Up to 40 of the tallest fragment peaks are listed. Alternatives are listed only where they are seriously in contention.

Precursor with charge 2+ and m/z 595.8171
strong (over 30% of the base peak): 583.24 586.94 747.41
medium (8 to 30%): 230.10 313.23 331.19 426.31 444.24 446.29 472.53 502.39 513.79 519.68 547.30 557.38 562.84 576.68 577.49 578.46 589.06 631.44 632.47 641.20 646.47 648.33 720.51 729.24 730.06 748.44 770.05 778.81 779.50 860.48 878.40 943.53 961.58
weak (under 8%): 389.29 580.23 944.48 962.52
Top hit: NDTITVTGLEK - 99%
Modifications: none; Calculated mass: 1189.6190 Da; Bonds covered: 7 of 10; Observed mass: 1189.620 Da; Residues whose order the peaks leave open: N1-D2, L9-K11
Peaks accounted for:
| m/z | ion |
|---|---|
| 230.10 | b2 |
| 331.19 | b3 |
| 389.29 | y3 |
| 444.24 | b4 |
| 446.29 | y4 |
| 547.30 | y5 |
| 586.94 | precursor-H2O++ |
| 646.47 | y6 |
| 747.41 | y7 |
| 748.44 | y7 iso1 |
| 860.48 | y8 |
| 943.53 | y9-H2O |
| 961.58 | y9 |
| 962.52 | y9 iso1 |

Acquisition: The study covers Bathymodiolus thermophilus and Bathymodiolus azoricus. Sample details: material: gill tissue. The proteins underwent trypsin digestion. Fragment m/z values are accurate only to about 0.5.